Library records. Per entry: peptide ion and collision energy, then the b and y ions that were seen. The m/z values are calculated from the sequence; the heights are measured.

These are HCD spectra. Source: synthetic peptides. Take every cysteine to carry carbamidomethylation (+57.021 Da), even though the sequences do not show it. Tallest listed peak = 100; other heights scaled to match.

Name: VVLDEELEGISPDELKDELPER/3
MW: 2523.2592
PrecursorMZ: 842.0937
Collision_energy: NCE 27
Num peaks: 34
175.119 8 y1
199.144 94 b2
304.162 2 y2
312.228 12 b3
401.214 21 y3
427.255 12 b4
443.735 2 y7(2+)
500.277 3 y8(2+)
514.298 11 y4
556.298 7 b5
564.798 2 y9(2+)
643.341 16 y5
670.838 40 y11(2+)
685.340 14 b6
714.354 82 y12(2+)
758.368 16 y6
770.896 13 y13(2+)
798.424 7 b7
799.407 100 y14(2+)
863.928 70 y15(2+)
886.463 9 y7
920.470 43 y16(2+)
927.467 5 b8
984.488 5 b9
984.992 28 y17(2+)
999.547 6 y8
1049.513 22 y18(2+)
1107.026 44 y19(2+)
1128.589 5 y9
1163.568 70 y20(2+)
1213.103 3 y21(2+)
1340.669 17 y11
1427.701 20 y12
1597.807 4 y14

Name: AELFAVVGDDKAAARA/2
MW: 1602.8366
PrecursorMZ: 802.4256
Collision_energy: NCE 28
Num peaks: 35
201.087 34 b2
246.156 3 y2
314.171 57 b3
317.193 5 y3
388.230 8 y4
409.212 1 y8(2+)
437.723 2 y9(2+)
459.267 9 y5
461.239 23 b4
487.257 15 y10(2+)
532.277 44 b5
536.791 19 y11(2+)
572.309 29 y12(2+)
587.362 20 y6
631.345 41 b6
645.844 44 y13(2+)
702.386 54 y14(2+)
702.389 54 y7
730.413 11 b7
757.902 6 b15(2+)
766.907 14 y15(2+)
787.435 2 b8
817.416 14 y8
874.438 100 y9
902.462 2 b9
973.506 86 y10
1017.489 1 b10
1072.575 38 y11
1143.612 33 y12
1145.584 1 b11
1216.621 2 b12
1287.658 1 b13
1290.680 12 y13
1358.695 1 b14
1403.764 2 y14

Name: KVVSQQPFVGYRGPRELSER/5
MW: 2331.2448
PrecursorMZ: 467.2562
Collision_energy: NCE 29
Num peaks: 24
175.119 4 y1
228.171 1 b2
271.668 1 b5(2+)
315.170 1 y8(3+)
327.239 6 b3
335.698 1 b6(2+)
414.271 3 b4
440.565 5 y11(3+)
472.251 1 y8(2+)
473.588 7 y12(3+)
504.278 1 y4
507.293 1 b9(2+)
522.611 11 y13(3+)
542.330 7 b5
554.962 100 y14(3+)
597.648 4 y15(3+)
631.834 1 y10(2+)
633.320 1 y5
640.334 1 y16(3+)
660.344 1 y11(2+)
670.388 1 b6
702.368 1 y18(3+)
709.879 1 y12(2+)
783.413 1 y13(2+)

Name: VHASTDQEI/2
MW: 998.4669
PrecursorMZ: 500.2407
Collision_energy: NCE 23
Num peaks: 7
132.102 59 y1
261.145 16 y2
308.172 18 b3
434.693 61 b8(2+)
611.278 54 b6
739.337 99 b7
868.380 100 b8

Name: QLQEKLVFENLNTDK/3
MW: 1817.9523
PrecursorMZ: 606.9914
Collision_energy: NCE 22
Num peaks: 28
147.113 14 y1
242.150 35 b2
262.140 8 y2
352.682 4 y6(2+)
363.187 12 y3
370.208 8 b3
370.719 4 b6(2+)
417.204 8 y7(2+)
420.253 17 b7(2+)
477.230 53 y4
490.738 62 y8(2+)
493.787 4 b8(2+)
540.272 8 y9(2+)
558.308 5 b9(2+)
590.314 51 y5
596.814 4 y10(2+)
615.330 4 b10(2+)
627.346 3 b5
660.862 11 y11(2+)
704.357 100 y6
725.383 39 y12(2+)
740.430 14 b6
789.412 54 y13(2+)
833.400 79 y7
839.499 18 b7
845.954 8 y14(2+)
980.468 91 y8
1079.537 9 y9

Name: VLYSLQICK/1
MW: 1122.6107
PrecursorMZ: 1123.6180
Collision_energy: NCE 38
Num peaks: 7
147.113 13 y1
213.160 100 b2
307.143 85 y2
376.223 18 b3
420.228 27 y3
463.255 25 b4
576.339 15 b5

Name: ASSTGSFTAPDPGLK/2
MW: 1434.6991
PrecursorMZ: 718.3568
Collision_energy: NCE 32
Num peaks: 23
147.113 3 y1
159.076 8 b2
246.108 3 b3
260.197 2 y2
317.218 3 y3
404.178 1 b5
414.271 100 y4
491.210 1 b6
595.806 1 y12(2+)
626.351 20 y6
638.278 1 b7
682.838 1 y14(2+)
697.388 11 y7
739.326 1 b8
798.436 13 y8
810.363 1 b9
945.504 7 y9
1022.443 1 b11
1032.536 5 y10
1089.557 8 y11
1190.605 2 y12
1277.637 1 y13
1364.669 1 y14

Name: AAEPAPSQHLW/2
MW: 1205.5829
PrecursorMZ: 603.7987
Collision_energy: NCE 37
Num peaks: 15
143.081 94 b2
205.097 20 y1
272.124 15 b3
318.181 14 y2
369.177 5 b4
384.195 52 y6(2+)
419.714 3 y7(2+)
440.214 2 b5
455.240 40 y3
468.240 7 y8(2+)
583.299 8 y4
670.331 19 y5
767.383 100 y6
838.421 24 y7
935.473 32 y8